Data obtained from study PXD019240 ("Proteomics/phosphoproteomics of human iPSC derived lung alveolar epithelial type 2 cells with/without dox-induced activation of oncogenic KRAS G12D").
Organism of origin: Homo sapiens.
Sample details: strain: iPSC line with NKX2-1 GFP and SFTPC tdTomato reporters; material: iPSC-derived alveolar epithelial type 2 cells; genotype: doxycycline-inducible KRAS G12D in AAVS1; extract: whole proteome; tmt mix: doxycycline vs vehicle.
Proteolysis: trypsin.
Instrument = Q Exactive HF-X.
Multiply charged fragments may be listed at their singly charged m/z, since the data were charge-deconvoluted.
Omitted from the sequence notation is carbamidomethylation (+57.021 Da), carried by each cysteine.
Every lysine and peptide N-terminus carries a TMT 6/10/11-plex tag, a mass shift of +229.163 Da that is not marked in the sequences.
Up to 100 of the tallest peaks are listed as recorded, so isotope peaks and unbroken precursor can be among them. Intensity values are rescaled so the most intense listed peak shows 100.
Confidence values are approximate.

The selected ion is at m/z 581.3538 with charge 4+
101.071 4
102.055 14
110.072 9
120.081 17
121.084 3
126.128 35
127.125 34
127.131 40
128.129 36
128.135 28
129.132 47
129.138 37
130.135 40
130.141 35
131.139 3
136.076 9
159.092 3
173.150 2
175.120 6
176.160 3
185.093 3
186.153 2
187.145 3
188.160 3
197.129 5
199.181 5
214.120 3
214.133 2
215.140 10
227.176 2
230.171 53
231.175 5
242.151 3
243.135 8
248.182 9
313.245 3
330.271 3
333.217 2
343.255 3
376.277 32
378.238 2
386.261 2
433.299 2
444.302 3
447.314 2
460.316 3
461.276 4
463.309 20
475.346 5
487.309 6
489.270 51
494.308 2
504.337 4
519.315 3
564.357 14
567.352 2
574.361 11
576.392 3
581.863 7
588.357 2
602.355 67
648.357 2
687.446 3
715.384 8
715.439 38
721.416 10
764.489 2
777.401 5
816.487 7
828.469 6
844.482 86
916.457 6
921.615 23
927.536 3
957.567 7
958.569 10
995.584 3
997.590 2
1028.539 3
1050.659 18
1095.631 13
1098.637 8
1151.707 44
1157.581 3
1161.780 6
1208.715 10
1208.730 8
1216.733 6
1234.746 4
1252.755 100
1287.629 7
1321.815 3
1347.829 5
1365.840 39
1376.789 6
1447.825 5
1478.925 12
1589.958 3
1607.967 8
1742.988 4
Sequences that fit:
* MQLLEIITTEKTSK [99%]
Bond coverage: 12 of 13
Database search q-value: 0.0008
Protein: Trifunctional enzyme subunit alpha, mitochondrial (HADHA, P40939)
Protein's organism: Homo sapiens
Neutral mass: 2321.386 Da
Peak annotations:
| m/z | ion |
|---|---|
| 376.277 | y_1 +K |
| 463.309 | y_2 +S |
| 564.357 | y_3 +T |
| 921.615 | y_4 +K |
| 1050.659 | y_5 +E |
| 1151.707 | y_6 +T |
| 1252.755 | y_7 +T |
| 1365.840 | y_8 +I |
| 1478.925 | y_9 +I |
| 1607.967 | y_10 +E |
| 574.361 | y_11+++ +L |
| 489.270 | b_2 +MQ |
| 602.355 | b_3 +L |
| 715.439 | b_4 +L |
| 844.482 | b_5 +E |
| 957.567 | b_6 +I |
| 567.352 | y_6-H2O++ |
| 1234.746 | y_7-H2O |
| 1347.829 | y_8-H2O |
| 1589.958 | y_10-H2O |
| 333.217 | a_1 |
| 461.276 | a_2 |
| 687.446 | a_4 |
| 816.487 | a_5 |
| 187.145 | IT-CO internal |
| 197.129 | IT-H2O internal |
| 199.181 | LL-CO internal |
| 215.140 | IT internal |
| 227.176 | LL internal |
| 242.151 | QL internal |
| 243.135 | LE internal |
| 487.309 | EK internal |
| 588.357 | TEK internal |
| 101.071 | Q immonium |
| 102.055 | E immonium |
| 230.171 | tag ion |
| 126.128 | reporter |
| 127.125 | reporter |
| 127.131 | reporter |
| 128.129 | reporter |
| 128.135 | reporter |
| 129.132 | reporter |
| 129.138 | reporter |
| 130.135 | reporter |
| 130.141 | reporter |
| 131.139 | reporter |
| 231.175 | tag ion isotope |